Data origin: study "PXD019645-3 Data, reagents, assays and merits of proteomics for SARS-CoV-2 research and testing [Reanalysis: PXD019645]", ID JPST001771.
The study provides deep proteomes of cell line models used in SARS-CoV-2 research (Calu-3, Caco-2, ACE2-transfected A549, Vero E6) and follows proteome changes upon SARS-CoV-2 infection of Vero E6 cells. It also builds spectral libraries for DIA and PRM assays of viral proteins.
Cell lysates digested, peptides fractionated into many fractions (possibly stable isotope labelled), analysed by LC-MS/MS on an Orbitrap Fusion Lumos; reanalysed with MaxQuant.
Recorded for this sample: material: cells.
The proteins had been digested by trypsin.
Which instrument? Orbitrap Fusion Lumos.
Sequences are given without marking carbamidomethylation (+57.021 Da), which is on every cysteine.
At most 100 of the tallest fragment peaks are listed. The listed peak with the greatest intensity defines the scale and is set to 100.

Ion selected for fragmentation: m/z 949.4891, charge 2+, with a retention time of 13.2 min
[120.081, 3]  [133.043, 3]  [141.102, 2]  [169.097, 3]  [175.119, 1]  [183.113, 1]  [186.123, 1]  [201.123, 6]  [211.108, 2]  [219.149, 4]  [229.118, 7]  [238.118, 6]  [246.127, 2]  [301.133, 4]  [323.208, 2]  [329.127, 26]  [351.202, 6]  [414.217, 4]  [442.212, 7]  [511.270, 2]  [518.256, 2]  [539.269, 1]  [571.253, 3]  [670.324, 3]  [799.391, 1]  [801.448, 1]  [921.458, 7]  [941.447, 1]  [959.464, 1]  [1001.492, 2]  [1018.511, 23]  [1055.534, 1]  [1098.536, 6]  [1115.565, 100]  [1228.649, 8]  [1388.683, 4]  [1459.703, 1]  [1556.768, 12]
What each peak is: imm. C(cam) (133.043); int. PA-CO (141.102); int. PA (169.097); y1 (175.119); a2 (201.123); b2-H2O (211.108); b2 (229.118); int. PAC (329.127); int. IPAC (442.212); b6 (670.324); y8 (921.458); y9-NH3 (1001.492); y9 (1018.511); y10-NH3 (1098.536); y10 (1115.565); y11 (1228.649); y12 (1388.683); y13 (1459.703); y14 (1556.768)
Proposed sequence: EVIPACLPPPNYMVAAR 0.99
Modifications: only the fixed ones
Elemental formula: C85H136N22O23S2
Calculated monoisotopic mass: 1896.9590 Da
Explained intensity: 82%
Bonds covered: 9 of 16
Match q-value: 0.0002
Neutral mass: 1896.964 Da
Residues whose order the peaks leave open: E1-V2, P10-A16